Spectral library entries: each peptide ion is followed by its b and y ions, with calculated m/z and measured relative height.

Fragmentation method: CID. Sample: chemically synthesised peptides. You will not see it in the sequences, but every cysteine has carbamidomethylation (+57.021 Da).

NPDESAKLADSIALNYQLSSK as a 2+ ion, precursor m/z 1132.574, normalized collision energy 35
[321.177]=10 y3
[327.130]=2 b3
[434.261]=56 y4
[456.173]=36 b4
[521.246]=4 b10++
[543.205]=27 b5
[562.320]=50 y5
[564.762]=3 b11++
[568.819]=20 y10++
[612.335]=2 y11++
[614.242]=82 b6
[621.304]=3 b12++
[705.367]=13 y13++
[713.365]=15 b14++
[725.383]=132 y6
[742.337]=77 b7
[770.386]=16 b15++
[825.957]=30 y15++
[839.426]=340 y7
[851.918]=18 b16++
[855.421]=183 b8
[861.475]=13 y16++
[904.991]=44 y17++
[915.947]=19 b17++
[926.458]=190 b9
[952.510]=269 y8
[969.513]=368 y18++
[972.489]=26 b18++
[1023.547]=608 y9
[1027.026]=399 y19++
[1041.485]=556 b10
[1059.521]=15 b20++
[1136.631]=13 y10
[1223.663]=999 y11
[1241.601]=170 b12
[1312.638]=147 b13
[1338.690]=323 y12
[1409.727]=469 y13
[1425.722]=160 b14
[1522.811]=375 y14
[1539.765]=62 b15
[1650.906]=147 y15
[1702.828]=43 b16
[1721.943]=51 y16
[1808.975]=61 y17
[1830.887]=38 b17
[1938.018]=21 y18
[1943.971]=31 b18

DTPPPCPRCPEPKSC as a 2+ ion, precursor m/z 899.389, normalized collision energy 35
[266.081]=2 y2
[314.135]=2 b3
[411.187]=4 b4
[461.216]=3 b8++
[491.228]=85 y4
[508.240]=2 b5
[517.231]=1 y8++
[541.231]=4 b9++
[565.758]=1 y9++
[620.271]=2 y5
[645.773]=3 y10++
[654.279]=9 b11++
[668.271]=11 b6
[694.299]=50 y11++
[702.805]=28 b12++
[717.324]=24 y6
[742.826]=169 y12++
[765.324]=15 b7
[766.853]=15 b13++
[791.352]=999 y13++
[810.369]=125 b14++
[841.876]=451 y14++
[877.354]=116 y7
[921.425]=3 b8
[1033.455]=5 y8
[1081.455]=21 b9
[1130.508]=53 y9
[1178.508]=3 b10
[1290.539]=14 y10
[1307.551]=103 b11
[1387.592]=37 y11
[1404.604]=3 b12
[1484.644]=35 y12
[1581.697]=1 y13
[1682.745]=2 y14

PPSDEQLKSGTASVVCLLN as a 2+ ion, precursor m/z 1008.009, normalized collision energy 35
[282.145]=7 b3
[359.229]=74 y3
[397.172]=353 b4
[519.260]=140 y4
[520.256]=23 b10++
[526.214]=181 b5
[606.299]=27 b12++
[618.328]=121 y5
[624.834]=22 y12++
[649.815]=48 b13++
[654.273]=398 b6
[681.376]=71 y13++
[699.349]=80 b14++
[717.396]=45 y6
[745.406]=32 y14++
[748.883]=113 b15++
[767.357]=938 b7
[804.428]=112 y7
[809.927]=67 y15++
[828.898]=238 b16++
[867.441]=215 y16++
[875.466]=184 y8
[885.441]=560 b17++
[895.452]=999 b8
[910.957]=112 y17++
[941.983]=625 b18++
[959.483]=167 y18++
[976.513]=205 y9
[982.484]=213 b9
[1033.535]=59 y10
[1039.505]=103 b10
[1120.567]=160 y11
[1140.553]=329 b11
[1211.590]=530 b12
[1248.662]=208 y12
[1298.622]=250 b13
[1361.746]=132 y13
[1397.691]=589 b14
[1489.804]=48 y14
[1496.759]=785 b15
[1618.847]=181 y15
[1656.790]=71 b16
[1733.874]=23 y16
[1769.874]=24 b17
[1820.906]=7 y17
[1882.958]=2 b18
[1917.959]=3 y18

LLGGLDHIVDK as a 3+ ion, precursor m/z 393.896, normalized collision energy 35
[147.113]=2 y1
[227.175]=92 b2
[262.140]=1 y2
[284.197]=3 b3
[306.179]=3 y5++
[341.218]=1 b4
[353.698]=2 b7++
[361.208]=3 y3
[363.693]=3 y6++
[410.240]=1 b8++
[420.235]=4 y7++
[448.745]=10 y8++
[454.302]=1 b5
[459.774]=2 b9++
[474.292]=2 y4
[477.256]=999 y9++
[517.287]=7 b10++
[533.798]=130 y10++
[569.329]=1 b6
[611.351]=2 y5
[706.388]=1 b7
[726.378]=2 y6

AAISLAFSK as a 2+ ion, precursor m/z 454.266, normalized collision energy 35
[143.081]=105 b2
[147.113]=21 y1
[234.145]=143 y2
[256.166]=213 b3
[283.171]=2 y5++
[343.198]=164 b4
[381.213]=190 y3
[383.229]=978 y7++
[418.747]=31 y8++
[527.319]=120 b6
[565.334]=255 y5
[652.366]=999 y6
[674.387]=43 b7
[761.419]=26 b8
[765.451]=666 y7
[836.488]=23 y8

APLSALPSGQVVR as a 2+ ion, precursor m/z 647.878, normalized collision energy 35
[274.187]=6 y2
[282.181]=20 b3
[323.188]=3 y6++
[369.213]=29 b4
[371.714]=11 y7++
[373.256]=9 y3
[428.256]=4 y8++
[440.250]=69 b5
[463.775]=1 y9++
[501.314]=7 y4
[507.291]=18 y10++
[553.334]=333 b6
[558.336]=20 y5
[563.833]=5 y11++
[612.359]=43 y12++
[645.368]=1 y6
[650.387]=1 b7
[737.419]=7 b8
[742.421]=999 y7
[794.441]=3 b9
[855.505]=181 y8
[922.499]=6 b10
[926.542]=71 y9
[1013.574]=84 y10
[1021.568]=8 b11
[1120.636]=13 b12
[1126.658]=23 y11
[1223.711]=1 y12

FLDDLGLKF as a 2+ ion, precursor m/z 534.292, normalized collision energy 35
[166.086]=51 y1
[261.160]=210 b2
[289.189]=1 y5++
[294.181]=101 y2
[376.187]=39 b3
[407.265]=23 y3
[451.753]=61 b8++
[460.758]=40 y8++
[464.287]=110 y4
[491.214]=80 b4
[577.371]=86 y5
[604.298]=58 b5
[661.319]=32 b6
[692.398]=55 y6
[774.403]=176 b7
[807.425]=999 y7
[902.498]=152 b8
[920.509]=51 y8

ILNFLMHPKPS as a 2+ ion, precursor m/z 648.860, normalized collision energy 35
[203.103]=318 y2
[227.175]=58 b2
[283.158]=1 y5++
[331.198]=58 y3
[341.218]=96 b3
[405.221]=6 y7++
[428.250]=471 y4
[435.239]=3 b7++
[488.287]=130 b4
[535.776]=445 y9++
[565.309]=267 y5
[592.318]=188 y10++
[596.339]=47 b10++
[601.371]=86 b5
[696.350]=344 y6
[732.411]=86 b6
[809.434]=300 y7
[869.470]=859 b7
[956.502]=183 y8
[966.523]=42 b8
[1070.545]=378 y9
[1094.618]=999 b9
[1183.629]=15 y10